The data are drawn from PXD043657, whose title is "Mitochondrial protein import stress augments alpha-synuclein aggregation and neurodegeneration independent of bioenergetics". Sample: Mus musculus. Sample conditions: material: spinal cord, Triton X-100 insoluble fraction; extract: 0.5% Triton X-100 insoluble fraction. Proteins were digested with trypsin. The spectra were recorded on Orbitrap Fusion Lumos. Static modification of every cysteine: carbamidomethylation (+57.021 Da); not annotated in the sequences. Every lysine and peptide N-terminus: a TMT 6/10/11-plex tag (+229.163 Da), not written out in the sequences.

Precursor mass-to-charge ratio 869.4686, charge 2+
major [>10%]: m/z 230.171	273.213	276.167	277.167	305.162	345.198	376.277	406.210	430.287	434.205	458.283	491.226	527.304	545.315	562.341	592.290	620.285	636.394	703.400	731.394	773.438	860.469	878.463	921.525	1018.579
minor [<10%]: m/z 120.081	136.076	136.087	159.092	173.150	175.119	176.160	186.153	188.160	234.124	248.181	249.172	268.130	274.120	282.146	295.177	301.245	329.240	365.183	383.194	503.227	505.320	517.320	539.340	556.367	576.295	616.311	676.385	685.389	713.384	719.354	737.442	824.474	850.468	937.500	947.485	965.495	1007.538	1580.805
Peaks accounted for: 376.277 = y1 +K | 505.320 = y2 +E | 562.341 = y3 +G | 676.385 = y4 +N | 773.438 = y5 +P | 860.469 = y6 +S | 1007.538 = y7 +F | 345.198 = b1 +D | 458.283 = b2 +I | 545.315 = b3 +S | 731.394 = b4 +W | 878.463 = b5 +F | 965.495 = b6 +S | 527.304 = b3-H2O | 713.384 = b4-H2O | 947.485 = b6-H2O | 430.287 = a2 | 517.320 = a3 | 703.400 = a4 | 850.468 = a5 | 937.500 = a6 | 120.081 = immonium F | 159.092 = immonium W | 230.171 = cleaved tag
Rank 1: DISWFSPNGEK
P(correct): 99%
Modifications: only the fixed ones
Elemental formula: C74[13C]8H122N16[15N]2O23
Calculated mass: 1736.9139 Da
Share of listed intensity explained: 47%
Cleavages seen: 10 of 10
Species: Mus musculus
Precursor neutral mass: 1736.923 Da